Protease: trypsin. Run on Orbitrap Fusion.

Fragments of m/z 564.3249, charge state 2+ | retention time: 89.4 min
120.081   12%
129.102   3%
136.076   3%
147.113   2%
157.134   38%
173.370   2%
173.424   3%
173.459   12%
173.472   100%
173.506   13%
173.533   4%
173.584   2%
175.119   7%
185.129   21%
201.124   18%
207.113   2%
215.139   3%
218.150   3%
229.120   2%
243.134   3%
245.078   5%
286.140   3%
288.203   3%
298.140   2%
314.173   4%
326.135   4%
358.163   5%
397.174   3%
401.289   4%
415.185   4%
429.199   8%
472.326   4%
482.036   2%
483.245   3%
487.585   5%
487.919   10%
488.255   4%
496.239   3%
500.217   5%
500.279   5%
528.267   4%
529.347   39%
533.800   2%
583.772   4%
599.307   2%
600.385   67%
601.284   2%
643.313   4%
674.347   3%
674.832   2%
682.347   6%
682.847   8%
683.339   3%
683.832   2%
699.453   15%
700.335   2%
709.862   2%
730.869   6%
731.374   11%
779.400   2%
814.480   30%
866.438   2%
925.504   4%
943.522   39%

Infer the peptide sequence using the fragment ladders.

For the precursor at m/z 564.3249 in charge state 2+, the neutral mass is 1126.635 Da.

The y ions, taken from the C-terminus, build up from water plus a proton (19.018):
y1 175.119: +156.101 = R
y2 288.203: +113.084 = L/I
y3 401.289: +113.086 = L/I
y4 472.326: +71.037 = A
y5 529.347: +57.021 = G
y6 600.385: +71.038 = A
y7 699.453: +99.068 = V
y8 814.480: +115.027 = D
y9 943.522: +129.042 = E
From: last y ion; to: whole peptide (MH+); difference: 184.12 = possibly A + L/I

We read the b series from the N-terminus, starting from a proton (1.007):
b2 185.129: +184.122 = possibly A + L/I
b3 314.173: +129.044 = E
b4 429.199: +115.026 = D
b5 528.267: +99.068 = V
b6 599.307: +71.040 = A

The steps fix [184.122 Da]EDVAGALLR, where a mass stands for residues that they leave open. Mass does not tell L from I, so L stands for either.

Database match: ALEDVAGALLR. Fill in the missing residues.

184.122 Da is AL, whose residues add up to 184.121.
Total: 1126.635 Da calculated, 1126.635 Da from the precursor.

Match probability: 99%
Ions assigned:
157.134	a2
175.119	y1
185.129	b2
215.139	int LE-CO
243.134	int LE
245.078	int ED
286.140	int DVA
288.203	y2
314.173	b3
358.163	int LED
401.289	y3
415.185	int EDVA
429.199	b4
472.326	y4
528.267	b5
529.347	y5
599.307	b6
600.385	y6
699.453	y7
814.480	y8
925.504	y9-H2O
943.522	y9